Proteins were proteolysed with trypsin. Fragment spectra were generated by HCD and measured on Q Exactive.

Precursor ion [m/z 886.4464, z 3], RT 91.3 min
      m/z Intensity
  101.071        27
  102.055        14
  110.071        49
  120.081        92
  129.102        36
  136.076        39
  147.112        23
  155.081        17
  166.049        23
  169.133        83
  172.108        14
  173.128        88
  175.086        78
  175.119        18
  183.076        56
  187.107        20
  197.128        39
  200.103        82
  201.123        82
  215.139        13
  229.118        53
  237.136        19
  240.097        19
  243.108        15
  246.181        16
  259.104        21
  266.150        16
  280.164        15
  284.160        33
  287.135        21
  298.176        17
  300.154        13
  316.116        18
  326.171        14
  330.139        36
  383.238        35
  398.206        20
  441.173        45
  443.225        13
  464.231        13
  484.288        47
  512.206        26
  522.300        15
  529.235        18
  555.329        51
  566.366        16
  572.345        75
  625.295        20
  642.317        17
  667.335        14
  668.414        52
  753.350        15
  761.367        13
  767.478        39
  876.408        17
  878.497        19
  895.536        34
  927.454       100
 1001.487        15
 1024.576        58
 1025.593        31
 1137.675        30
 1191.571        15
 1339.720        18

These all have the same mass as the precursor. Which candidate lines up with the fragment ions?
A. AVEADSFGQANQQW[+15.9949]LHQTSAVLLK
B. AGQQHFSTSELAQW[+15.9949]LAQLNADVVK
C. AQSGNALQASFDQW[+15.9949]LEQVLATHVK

(C)

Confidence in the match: probable
Peaks accounted for:
immonium Q 101.071
immonium E 102.055
immonium H 110.071
immonium F 120.081
y1-H2O+ 129.102
y1+ 147.112
a2+ 172.108
b2-NH3+ 183.076
b2+ 200.103
internal HV 237.136
internal GNA 243.108
y2+ 246.181
internal SGN 259.104
b3+ 287.135
internal SGNA 330.139
y3+ 383.238
b5-NH3+ 441.173
y4+ 484.288
b6-NH3+ 512.206
b6+ 529.235
y5+ 555.329
b7-NH3+ 625.295
b7+ 642.317
y6+ 668.414
b8-NH3+ 753.350
y7+ 767.478
y8+ 895.536
y9+ 1024.576
y10+ 1137.675
y11+ 1339.720